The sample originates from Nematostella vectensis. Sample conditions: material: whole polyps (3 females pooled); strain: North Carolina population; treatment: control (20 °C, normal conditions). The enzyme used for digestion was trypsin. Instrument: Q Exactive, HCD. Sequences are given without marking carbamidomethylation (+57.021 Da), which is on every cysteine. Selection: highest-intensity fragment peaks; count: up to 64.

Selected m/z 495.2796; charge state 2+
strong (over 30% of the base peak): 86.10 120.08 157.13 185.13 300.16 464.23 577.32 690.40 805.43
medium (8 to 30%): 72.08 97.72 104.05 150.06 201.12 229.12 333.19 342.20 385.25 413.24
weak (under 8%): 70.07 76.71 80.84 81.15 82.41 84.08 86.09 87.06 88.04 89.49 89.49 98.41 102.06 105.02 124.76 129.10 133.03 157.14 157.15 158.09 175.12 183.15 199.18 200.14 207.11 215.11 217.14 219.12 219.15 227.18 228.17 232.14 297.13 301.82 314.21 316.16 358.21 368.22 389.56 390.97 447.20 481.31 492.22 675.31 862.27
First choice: ALDLIMTGR
Confidence: secure, 99%
Mods: none; Elemental formula: C42H76N12O13S; Calculated monoisotopic mass: 988.5376 Da; Explained intensity: 82%; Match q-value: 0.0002; Protein's organism: Nematostella vectensis; Observed mass: 988.545 Da
Interpreted peaks:
* 175.12 = y1
* 232.14 = y2
* 333.19 = y3
* 464.23 = y4
* 577.32 = y5
* 690.40 = y6
* 805.43 = y7
* 185.13 = b2
* 300.16 = b3
* 413.24 = b4
* 158.09 = y1-NH3
* 215.11 = y2-NH3
* 316.16 = y3-NH3
* 447.20 = y4-NH3
* 157.13 = a2
* 385.25 = a4
* 199.18 = int(LI-CO)
* 201.12 = int(LD-CO)
* 227.18 = int(LI)
* 229.12 = int(LD)
* 342.20 = int(LDL)
* 86.10 = Imm-L/I
* 88.04 = Imm-D
* 104.05 = Imm-M